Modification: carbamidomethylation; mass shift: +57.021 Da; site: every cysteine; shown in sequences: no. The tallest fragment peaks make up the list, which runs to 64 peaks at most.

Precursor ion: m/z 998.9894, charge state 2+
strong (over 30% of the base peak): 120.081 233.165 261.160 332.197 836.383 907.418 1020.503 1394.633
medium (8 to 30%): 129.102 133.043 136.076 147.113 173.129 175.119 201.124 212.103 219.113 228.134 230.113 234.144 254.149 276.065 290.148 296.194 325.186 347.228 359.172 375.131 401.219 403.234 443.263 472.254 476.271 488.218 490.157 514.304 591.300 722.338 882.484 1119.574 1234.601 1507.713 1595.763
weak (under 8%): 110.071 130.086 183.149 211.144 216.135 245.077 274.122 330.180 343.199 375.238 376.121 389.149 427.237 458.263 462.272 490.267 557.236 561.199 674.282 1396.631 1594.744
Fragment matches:
y1: 147.113
y2: 234.144
y3: 347.228
y4: 476.271
y5: 591.300
y6: 722.338
y7: 836.383
y8: 907.418
y9: 1020.503
y10: 1119.574
y11: 1234.601
y12: 1394.633
y13: 1507.713
y14: 1594.744
b2: 261.160
b3: 332.197
b4: 403.234
b5: 490.267
y1-H2O: 129.102
y1-NH3: 130.086
y2-H2O: 216.135
y4-H2O: 458.263
b5-H2O: 472.254
a2: 233.165
a4: 375.238
a5: 462.272
internal SI-CO: 173.129
internal SI: 201.124
internal AAS-H2O: 212.103
internal FA: 219.113
internal AAS: 230.113
internal DE: 245.077
internal IC: 274.122
internal CD: 276.065
internal FAA: 290.148
internal AASI: 343.199
internal CDV: 375.131
internal ICD: 389.149
internal ICDV: 488.218
internal NMDE: 490.157
imm. F: 120.081
imm. C(cam): 133.043
Rank 1: LFAASICDVLANMDEISK
How sure: 99%
Modifications: only the fixed ones; Molecular formula: C86H141N21O29S2; Calculated mass: 1995.9645 Da; Precursor mass error: -0.2 ppm; Backbone bonds with an ion: 16 of 17; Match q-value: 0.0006; Protein's organism: Spodoptera frugiperda; Precursor neutral mass: 1995.964 Da; Residues whose order the peaks leave open: L1-F2

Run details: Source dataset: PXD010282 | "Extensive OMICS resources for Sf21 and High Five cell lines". Species listed for the study: Spodoptera frugiperda and Trichoplusia ni. The sample was digested using trypsin. Fragment peaks have been charge-reduced to 1+ wherever their charge could be determined.